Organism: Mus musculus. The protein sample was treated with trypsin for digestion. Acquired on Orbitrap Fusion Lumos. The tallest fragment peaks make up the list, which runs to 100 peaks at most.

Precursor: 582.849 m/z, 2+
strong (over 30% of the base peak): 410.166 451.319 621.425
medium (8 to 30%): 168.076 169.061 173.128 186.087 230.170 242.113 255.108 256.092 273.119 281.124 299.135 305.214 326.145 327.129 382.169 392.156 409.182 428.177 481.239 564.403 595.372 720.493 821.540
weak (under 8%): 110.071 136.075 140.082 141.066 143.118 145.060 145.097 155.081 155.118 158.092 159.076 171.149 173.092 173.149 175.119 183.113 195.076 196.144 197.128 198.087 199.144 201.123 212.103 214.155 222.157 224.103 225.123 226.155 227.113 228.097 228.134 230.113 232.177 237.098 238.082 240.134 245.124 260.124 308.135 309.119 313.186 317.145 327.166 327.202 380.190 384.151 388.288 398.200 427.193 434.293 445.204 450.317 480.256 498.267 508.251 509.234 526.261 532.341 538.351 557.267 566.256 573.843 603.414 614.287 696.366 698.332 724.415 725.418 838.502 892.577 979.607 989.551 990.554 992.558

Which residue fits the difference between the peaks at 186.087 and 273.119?
Here the gap is 87.032, a match for serine (S) with its residue mass of 87.032.

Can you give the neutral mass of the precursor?
1163.683 Da, the result of (m/z minus 1.00728) times 2.

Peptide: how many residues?
Residue count: 9.

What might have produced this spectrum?
QGSATVGLK(tmtpro) 99%

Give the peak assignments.
141.07 is int. SA-H2O; 145.06 is int. GS; 145.10 is int. AT-CO; 155.08 is int. AT-H2O; 158.09 is a2; 159.08 is int. SA; 168.08 is b2-H2O; 169.06 is b2-NH3; 173.09 is int. AT; 173.13 is int. TV-CO; 183.11 is int. TV-H2O; 186.09 is b2; 201.12 is int. TV; 242.11 is int. SAT-H2O; 245.12 is a3; 255.11 is b3-H2O; 256.09 is b3-NH3; 260.12 is int. SAT; 273.12 is b3; 305.21 is whole tag; 317.15 is int. GSAT; 326.15 is b4-H2O; 327.13 is b4-NH3; 427.19 is b5-H2O; 428.18 is b5-NH3; 434.29 is y1-NH3; 445.20 is b5; 451.32 is y1; 526.26 is b6-H2O; 564.40 is y2; 573.84 is precursor-H2O^2+; 603.41 is y3-H2O; 621.43 is y3; 696.37 is b8-H2O; 720.49 is y4; 821.54 is y5; 892.58 is y6; 979.61 is y7

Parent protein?
Proteasome subunit alpha type-1 (Psma1, Q9R1P4), residues 31 to 39.